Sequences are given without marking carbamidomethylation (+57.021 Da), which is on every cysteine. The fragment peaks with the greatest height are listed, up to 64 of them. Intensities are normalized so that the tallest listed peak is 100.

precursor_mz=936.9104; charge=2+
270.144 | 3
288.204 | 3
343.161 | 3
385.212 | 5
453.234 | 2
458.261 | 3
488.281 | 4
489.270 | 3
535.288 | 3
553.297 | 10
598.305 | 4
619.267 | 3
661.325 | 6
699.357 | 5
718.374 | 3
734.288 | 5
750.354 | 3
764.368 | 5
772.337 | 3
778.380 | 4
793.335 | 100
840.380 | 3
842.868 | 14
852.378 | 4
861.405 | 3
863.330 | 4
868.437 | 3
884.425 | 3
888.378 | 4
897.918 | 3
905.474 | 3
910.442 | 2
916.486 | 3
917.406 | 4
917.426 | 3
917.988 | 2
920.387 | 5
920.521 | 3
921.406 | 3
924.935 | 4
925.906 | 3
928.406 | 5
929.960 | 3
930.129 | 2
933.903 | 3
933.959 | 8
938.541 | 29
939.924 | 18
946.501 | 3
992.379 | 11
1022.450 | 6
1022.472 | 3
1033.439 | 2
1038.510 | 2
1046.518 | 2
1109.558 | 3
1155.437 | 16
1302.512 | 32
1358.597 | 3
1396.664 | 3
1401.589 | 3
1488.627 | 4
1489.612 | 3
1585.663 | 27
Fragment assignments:
b3-H2O	270.144
b4	385.212
b6-H2O	553.297
y5	619.267
b7	718.374
y6	734.288
y13^2	793.335
y14^2	842.868
y7	863.330
prec-NH3^2	928.406
y8	992.379
y9	1155.437
y10	1302.512
y11	1401.589
y12	1488.627
y13	1585.663
Top candidate: TSVPSVFYEEDEDEAR
Posterior probability: 99%
Runners-up: none in contention
Modified residues: none; Calculated mass: 1871.8061 Da; Share of listed intensity explained: 55%; Order taken from the database: T1-S2, E12-R16

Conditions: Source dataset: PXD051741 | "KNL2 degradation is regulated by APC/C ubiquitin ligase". The sample comes from Arabidopsis thaliana. The sample: extract: IgG bead affinity purification, in-gel tryptic digest. Enzymatic digestion was performed using trypsin. Run on maXis.